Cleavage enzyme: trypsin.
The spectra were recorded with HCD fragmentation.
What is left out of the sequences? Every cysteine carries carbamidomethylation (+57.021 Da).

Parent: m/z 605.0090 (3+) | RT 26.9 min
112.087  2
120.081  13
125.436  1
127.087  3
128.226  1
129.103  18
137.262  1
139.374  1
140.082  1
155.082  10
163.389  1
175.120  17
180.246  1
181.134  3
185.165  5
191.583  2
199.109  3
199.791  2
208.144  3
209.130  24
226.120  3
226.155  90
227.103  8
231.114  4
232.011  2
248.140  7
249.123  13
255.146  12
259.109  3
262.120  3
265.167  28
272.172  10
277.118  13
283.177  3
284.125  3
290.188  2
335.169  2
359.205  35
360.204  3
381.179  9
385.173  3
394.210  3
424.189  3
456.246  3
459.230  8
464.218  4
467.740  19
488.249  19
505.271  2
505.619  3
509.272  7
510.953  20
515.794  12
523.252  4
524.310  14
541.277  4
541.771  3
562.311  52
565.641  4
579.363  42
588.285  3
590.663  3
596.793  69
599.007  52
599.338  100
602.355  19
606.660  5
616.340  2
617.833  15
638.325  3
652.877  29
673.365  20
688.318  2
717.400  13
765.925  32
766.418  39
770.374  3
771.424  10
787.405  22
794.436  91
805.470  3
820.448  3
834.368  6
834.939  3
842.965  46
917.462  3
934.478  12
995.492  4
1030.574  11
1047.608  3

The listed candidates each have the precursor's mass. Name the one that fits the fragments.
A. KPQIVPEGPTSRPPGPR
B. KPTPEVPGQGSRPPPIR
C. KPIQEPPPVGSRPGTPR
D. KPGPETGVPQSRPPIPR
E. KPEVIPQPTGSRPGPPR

D - KPGPETGVPQSRPPIPR. Count of matched b and y ions: 7 for A, 7 for B, 6 for C, 18 for D and 7 for E.

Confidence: very high, 99%
Peak assignments:
599.338: p-NH3+++
794.436: y15++
226.155: b2
562.311: y16+++
599.007: p-H2O+++
842.965: y16++
579.363: y5
766.418: b8
765.925: y14++
652.877: y12++
265.167: b3-H2O
209.130: b2-NH3
510.953: y14+++
602.355: y11++
175.120: y1
617.833: b12++
524.310: y9++
717.400: y13++
255.146: y2-NH3
515.794: y9-NH3++
1030.574: y9-NH3
155.082: PG internal
771.424: b15++
272.172: y2
381.179: PGPE internal
227.103: PE internal
509.272: b5
1047.608: y9
284.125: GPE internal
199.109: PE-CO internal
805.470: y7-NH3
283.177: b3
127.087: PG-CO internal
385.173: GPET internal
226.120: PQ internal
208.144: b2-H2O
112.087: immonium R-NH3
290.188: y5++